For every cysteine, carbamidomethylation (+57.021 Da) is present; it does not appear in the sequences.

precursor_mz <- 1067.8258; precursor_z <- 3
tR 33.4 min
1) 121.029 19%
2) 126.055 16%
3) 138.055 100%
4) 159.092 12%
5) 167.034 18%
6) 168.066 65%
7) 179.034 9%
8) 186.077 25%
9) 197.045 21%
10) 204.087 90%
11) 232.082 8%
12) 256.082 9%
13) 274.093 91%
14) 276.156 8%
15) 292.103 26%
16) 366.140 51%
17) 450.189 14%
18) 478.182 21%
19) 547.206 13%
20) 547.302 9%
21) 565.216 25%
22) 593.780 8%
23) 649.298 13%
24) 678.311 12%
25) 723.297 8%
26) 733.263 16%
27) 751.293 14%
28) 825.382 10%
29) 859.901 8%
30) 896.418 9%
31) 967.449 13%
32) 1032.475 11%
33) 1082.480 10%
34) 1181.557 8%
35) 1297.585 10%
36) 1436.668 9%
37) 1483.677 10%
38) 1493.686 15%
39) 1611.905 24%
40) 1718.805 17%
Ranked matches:
#1 D[Dehydrated]GWHSWPIAHQWPQGPSAVDAAFSWEEK (prob. 80%)
#2 something unlisted (prob. 20%)
Peak identities:
276.156  y2+
678.311  y5+
825.382  y6+
896.418  y7+
967.449  y8+
1082.480  y9+
1181.557  y10+
1436.668  y13+
1493.686  y14+
1718.805  y16+
859.901  y16++
478.182  b4+
565.216  b5+
751.293  b6+
1032.475  b9+
1297.585  b11+
649.298  b11++
1483.677  b12+
547.206  b5-H2O+
450.189  a4+
723.297  a6+
547.302  internal PIAHQ
159.092  imm(W)

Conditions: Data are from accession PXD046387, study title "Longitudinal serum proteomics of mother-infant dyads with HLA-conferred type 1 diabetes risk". Sample: Homo sapiens. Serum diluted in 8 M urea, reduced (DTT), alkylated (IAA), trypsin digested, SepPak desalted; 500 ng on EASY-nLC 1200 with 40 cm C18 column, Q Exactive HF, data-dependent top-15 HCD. Sample details: material: serum; clinical group: HLA-conferred type 1 diabetes risk. For digestion, trypsin was used. Mass spectrometer: Q Exactive HF. Fragmentation method: HCD.